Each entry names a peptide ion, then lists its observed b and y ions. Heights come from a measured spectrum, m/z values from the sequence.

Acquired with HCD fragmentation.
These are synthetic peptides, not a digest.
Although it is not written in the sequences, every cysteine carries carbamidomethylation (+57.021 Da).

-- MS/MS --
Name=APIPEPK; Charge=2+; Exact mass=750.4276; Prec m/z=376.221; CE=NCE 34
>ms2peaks
147.113 (91%) "y1"
169.097 (71%) "b2"
282.181 (100%) "b3"
379.234 (30%) "b4"

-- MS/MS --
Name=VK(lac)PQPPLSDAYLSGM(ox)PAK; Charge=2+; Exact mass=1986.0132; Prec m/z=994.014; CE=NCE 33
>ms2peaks
147.113 (10%) "y1"
300.192 (43%) "b2"
315.203 (22%) "y3"
462.238 (5%) "y4"
519.260 (6%) "y5"
606.292 (6%) "y6"
683.340 (5%) "y13^2+"
719.376 (6%) "y7"
731.866 (100%) "y14^2+"
832.493 (5%) "b7"
882.439 (5%) "y8"
953.476 (9%) "y9"
1155.535 (6%) "y11"
1365.672 (8%) "y13"
1462.725 (36%) "y14"
1687.836 (8%) "y16"

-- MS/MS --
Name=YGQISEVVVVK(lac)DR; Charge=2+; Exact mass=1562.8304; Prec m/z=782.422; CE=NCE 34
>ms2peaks
175.119 (18%) "y1"
221.092 (10%) "b2"
290.146 (4%) "y2"
349.151 (49%) "b3"
462.235 (4%) "b4"
490.262 (13%) "y3"
549.267 (1%) "b5"
589.330 (20%) "y4"
678.309 (2%) "b6"
688.399 (24%) "y5"
777.378 (2%) "b7"
787.467 (41%) "y6"
876.446 (2%) "b8"
886.536 (34%) "y7"
975.515 (1%) "b9"
1015.578 (28%) "y8"
1102.610 (100%) "y9"
1215.694 (35%) "y10"
1343.753 (1%) "y11"
1400.774 (4%) "y12"

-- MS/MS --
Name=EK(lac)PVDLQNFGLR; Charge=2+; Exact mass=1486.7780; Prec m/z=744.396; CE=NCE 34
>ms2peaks
175.119 (11%) "y1"
288.203 (1%) "y2"
330.166 (12%) "b2"
345.224 (4%) "y3"
427.219 (1%) "b3"
492.293 (5%) "y4"
579.817 (10%) "y10^2+"
606.336 (9%) "y5"
679.875 (1%) "y11^2+"
734.394 (11%) "y6"
847.478 (22%) "y7"
962.505 (36%) "y8"
996.500 (2%) "b8"
1061.574 (12%) "y9"
1158.627 (100%) "y10"

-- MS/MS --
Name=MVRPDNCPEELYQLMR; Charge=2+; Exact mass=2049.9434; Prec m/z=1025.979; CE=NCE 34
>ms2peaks
175.119 (53%) "y1"
231.116 (12%) "b2"
306.159 (8%) "y2"
387.217 (46%) "b3"
419.243 (8%) "y3"
547.302 (5%) "y4"
550.237 (8%) "b9^2+"
599.297 (100%) "b5"
614.758 (16%) "b10^2+"
671.300 (10%) "b11^2+"
710.365 (11%) "y5"
713.340 (12%) "b6"
823.449 (24%) "y6"
832.874 (13%) "y13^2+"
873.371 (17%) "b7"
910.925 (5%) "y14^2+"
952.492 (15%) "y7"
1099.466 (13%) "b9"
1178.587 (56%) "y9"
1228.509 (35%) "b10"
1338.618 (19%) "y10"
1341.593 (21%) "b11"
1452.661 (83%) "y11"
1504.656 (12%) "b12"
1632.714 (11%) "b13"
1664.741 (58%) "y13"
1876.839 (12%) "b15"

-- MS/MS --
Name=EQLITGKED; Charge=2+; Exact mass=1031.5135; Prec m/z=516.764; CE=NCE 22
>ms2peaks
134.045 (12%) "y1"
258.108 (22%) "b2"
371.193 (13%) "b3"
388.213 (6%) "y7^2+"
448.204 (35%) "y4"
450.245 (9%) "b8^2+"
452.243 (5%) "y8^2+"
484.277 (6%) "b4"
549.251 (100%) "y5"
662.336 (33%) "y6"
775.420 (34%) "y7"
899.483 (3%) "b8"

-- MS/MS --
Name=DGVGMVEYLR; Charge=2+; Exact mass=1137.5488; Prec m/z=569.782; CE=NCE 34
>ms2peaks
173.056 (8%) "b2"
175.119 (12%) "y1"
272.124 (7%) "b3"
288.203 (3%) "y2"
329.146 (5%) "b4"
340.192 (1%) "y5^2+"
405.713 (1%) "y6^2+"
451.266 (11%) "y3"
460.186 (1%) "b5"
580.309 (19%) "y4"
679.377 (33%) "y5"
810.418 (16%) "y6"
867.439 (100%) "y7"
966.508 (2%) "y8"
1023.529 (1%) "y9"

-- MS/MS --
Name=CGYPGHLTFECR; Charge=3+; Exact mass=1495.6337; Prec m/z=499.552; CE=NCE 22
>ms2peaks
175.119 (7%) "y1"
218.059 (16%) "b2"
335.150 (6%) "y2"
336.632 (18%) "b6^2+"
381.123 (22%) "b3"
393.174 (14%) "b7^2+"
413.200 (5%) "y6^2+"
443.697 (4%) "b8^2+"
464.192 (3%) "y3"
481.729 (6%) "y7^2+"
510.240 (8%) "y8^2+"
535.197 (3%) "b5"
558.766 (100%) "y9^2+"
611.261 (11%) "y4"
640.298 (30%) "y10^2+"
668.809 (20%) "y11^2+"
672.256 (6%) "b6"
712.308 (24%) "y5"
825.392 (11%) "y6"

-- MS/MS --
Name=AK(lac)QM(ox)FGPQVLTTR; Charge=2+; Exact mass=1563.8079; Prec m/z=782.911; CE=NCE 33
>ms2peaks
175.119 (36%) "y1"
272.160 (57%) "b2"
276.167 (15%) "y2"
359.216 (1%) "y6^2+"
377.214 (36%) "y3"
400.219 (30%) "b3"
407.743 (7%) "y7^2+"
436.253 (4%) "y8^2+"
490.298 (45%) "y4"
509.788 (2%) "y9^2+"
547.254 (8%) "b4"
583.305 (1%) "y10^2+"
589.367 (19%) "y5"
647.335 (1%) "y11^2+"
694.323 (2%) "b5"
717.425 (7%) "y6"
747.393 (2%) "y12^2+"
751.344 (2%) "b6"
814.478 (62%) "y7"
871.500 (100%) "y8"
1018.568 (77%) "y9"
1165.603 (28%) "y10"
1293.662 (20%) "y11"

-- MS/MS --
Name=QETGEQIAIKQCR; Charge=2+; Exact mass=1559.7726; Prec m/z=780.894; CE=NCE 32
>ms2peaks
175.119 (10%) "y1"
258.108 (21%) "b2"
335.150 (10%) "y2"
359.156 (8%) "b3"
416.178 (12%) "b4"
463.208 (31%) "y3"
508.787 (4%) "y8^2+"
545.220 (8%) "b5"
573.308 (6%) "y9^2+"
591.303 (57%) "y4"
601.819 (6%) "y10^2+"
652.343 (40%) "y11^2+"
673.279 (4%) "b6"
704.387 (35%) "y5"
716.864 (9%) "y12^2+"
775.424 (100%) "y6"
888.508 (45%) "y7"
1016.567 (34%) "y8"
1145.609 (10%) "y9"
1202.631 (21%) "y10"
1303.679 (35%) "y11"

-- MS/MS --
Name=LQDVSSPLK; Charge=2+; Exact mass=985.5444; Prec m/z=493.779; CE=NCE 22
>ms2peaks
147.113 (2%) "y1"
242.150 (44%) "b2"
357.177 (9%) "b3"
357.250 (3%) "y3"
437.237 (14%) "y8^2+"
444.282 (4%) "y4"
456.245 (4%) "b4"
531.314 (13%) "y5"
630.382 (11%) "y6"
745.409 (100%) "y7"
873.468 (9%) "y8"

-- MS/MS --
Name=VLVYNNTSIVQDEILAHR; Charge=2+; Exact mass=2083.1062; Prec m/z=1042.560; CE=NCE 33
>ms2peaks
175.119 (35%) "y1"
213.160 (99%) "b2"
312.178 (23%) "y2"
312.228 (35%) "b3"
383.215 (31%) "y3"
496.299 (26%) "y4"
609.383 (18%) "y5"
738.426 (50%) "y6"
853.453 (31%) "y7"
981.511 (56%) "y8"
1080.580 (100%) "y9"
1193.664 (37%) "y10"
1280.696 (79%) "y11"
1381.743 (46%) "y12"
1495.786 (36%) "y13"
1609.829 (40%) "y14"
1772.893 (24%) "y15"

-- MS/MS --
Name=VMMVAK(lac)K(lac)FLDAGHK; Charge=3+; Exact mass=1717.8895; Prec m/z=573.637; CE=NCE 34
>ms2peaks
147.113 (27%) "y1"
231.116 (92%) "b2"
284.172 (23%) "y2"
341.193 (26%) "y3"
362.157 (25%) "b3"
412.230 (68%) "y4"
494.267 (7%) "y8^2+"
527.257 (63%) "y5"
594.325 (32%) "y9^2+"
629.843 (22%) "y10^2+"
640.341 (52%) "y6"
679.377 (13%) "y11^2+"
732.378 (5%) "b6"
744.898 (5%) "y12^2+"
787.410 (100%) "y7"
932.494 (4%) "b7"
987.526 (97%) "y8"
1187.642 (39%) "y9"
1258.679 (61%) "y10"
1357.747 (5%) "y11"

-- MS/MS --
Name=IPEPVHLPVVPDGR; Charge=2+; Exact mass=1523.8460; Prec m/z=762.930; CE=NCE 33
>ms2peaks
175.119 (6%) "y1"
211.144 (7%) "b2"
232.140 (40%) "y2"
340.187 (5%) "b3"
347.167 (1%) "y3"
370.208 (1%) "y7^2+"
437.239 (1%) "b4"
444.220 (12%) "y4"
495.280 (8%) "y9^2+"
536.308 (4%) "b5"
543.289 (3%) "y5"
544.814 (1%) "y10^2+"
593.341 (21%) "y11^2+"
642.357 (1%) "y6"
657.862 (2%) "y12^2+"
673.367 (20%) "b6"
706.388 (17%) "y13^2+"
739.410 (100%) "y7"
786.451 (16%) "b7"
852.494 (25%) "y8"
883.504 (1%) "b8"
982.572 (2%) "b9"
989.553 (24%) "y9"
1081.641 (4%) "b10"
1088.621 (5%) "y10"
1185.674 (17%) "y11"
1293.720 (6%) "b12"
1314.716 (9%) "y12"
1411.769 (2%) "y13"